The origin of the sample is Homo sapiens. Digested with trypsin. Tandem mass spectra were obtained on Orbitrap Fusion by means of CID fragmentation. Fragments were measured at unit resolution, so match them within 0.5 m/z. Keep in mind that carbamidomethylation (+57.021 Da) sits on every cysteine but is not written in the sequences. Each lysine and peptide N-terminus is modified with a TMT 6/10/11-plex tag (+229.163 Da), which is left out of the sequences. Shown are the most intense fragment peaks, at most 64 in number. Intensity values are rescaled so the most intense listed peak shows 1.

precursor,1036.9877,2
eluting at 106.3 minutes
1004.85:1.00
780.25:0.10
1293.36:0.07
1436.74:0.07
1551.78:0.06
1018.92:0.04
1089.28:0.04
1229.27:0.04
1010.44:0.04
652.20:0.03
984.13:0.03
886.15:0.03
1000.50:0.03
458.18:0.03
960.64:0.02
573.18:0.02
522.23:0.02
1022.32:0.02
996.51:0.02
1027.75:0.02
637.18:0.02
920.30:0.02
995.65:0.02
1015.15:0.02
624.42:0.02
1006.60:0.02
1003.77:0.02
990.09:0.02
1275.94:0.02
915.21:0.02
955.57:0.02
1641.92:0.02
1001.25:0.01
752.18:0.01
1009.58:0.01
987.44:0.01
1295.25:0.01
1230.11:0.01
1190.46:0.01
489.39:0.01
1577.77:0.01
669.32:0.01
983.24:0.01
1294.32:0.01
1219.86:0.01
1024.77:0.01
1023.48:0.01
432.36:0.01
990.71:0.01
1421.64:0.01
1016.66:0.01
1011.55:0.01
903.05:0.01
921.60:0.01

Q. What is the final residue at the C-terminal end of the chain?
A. It is arginine (R).

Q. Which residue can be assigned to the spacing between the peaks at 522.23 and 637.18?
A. Between the peaks lies a gap of 114.95, matching aspartate (D), for which the residue mass is 115.03.

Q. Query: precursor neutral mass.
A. By the relation M = (m/z − 1.00728) × 2, M is 2071.961 Da.

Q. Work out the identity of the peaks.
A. 522.23 = y4, 637.18 = y5, 652.20 = b4, 780.25 = b5, 984.13 = y8, 1027.75 = precursor-H2O++, 1089.28 = b8, 1293.36 = y11, 1294.32 = y11 M+1, 1436.74 = b11, 1551.78 = b12

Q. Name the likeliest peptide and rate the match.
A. AMGYQPLVTMDDAM[Oxidation]ER
Reliability: 0.99

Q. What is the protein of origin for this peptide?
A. Sterol-4-alpha-carboxylate 3-dehydrogenase, decarboxylating (NSDHL, Q15738), residues 346 to 361.

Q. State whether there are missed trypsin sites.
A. No, none.